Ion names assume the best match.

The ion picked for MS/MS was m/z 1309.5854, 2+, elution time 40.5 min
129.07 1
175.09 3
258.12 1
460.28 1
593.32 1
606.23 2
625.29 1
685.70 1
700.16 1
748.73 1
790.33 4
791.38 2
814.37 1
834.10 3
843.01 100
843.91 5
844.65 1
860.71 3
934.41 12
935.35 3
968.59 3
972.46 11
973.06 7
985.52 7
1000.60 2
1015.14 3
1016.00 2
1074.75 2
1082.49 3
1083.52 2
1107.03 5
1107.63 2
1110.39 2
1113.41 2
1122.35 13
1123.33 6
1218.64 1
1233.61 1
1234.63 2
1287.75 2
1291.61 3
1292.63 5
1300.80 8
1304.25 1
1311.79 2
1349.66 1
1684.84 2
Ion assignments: y1 at 175.09, y3 at 460.28, y8 at 985.52, y15 at 1684.84, y15++ at 843.01, y18++ at 972.46, b11 at 934.41, y8-NH3 at 968.59, y15-H2O++ at 834.10, p-H2O++ at 1300.80, b11 M+1 at 935.35
Likeliest peptide: ASAVGSSDSGDPGCLEAEPGELERER, possible
Precursor neutral mass: 2617.156 Da

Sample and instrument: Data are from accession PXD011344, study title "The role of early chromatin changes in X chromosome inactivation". Species: Mus musculus. Sample details: strain: TX1072 female embryonic stem cell line or derived clone; material: embryonic stem cell nuclear extract; extract: anti-FLAG immunoprecipitation, on-bead digest. Cleaved with trypsin. Data were collected with HCD fragmentation on Orbitrap Fusion. Fragment tolerance: 0.5 m/z.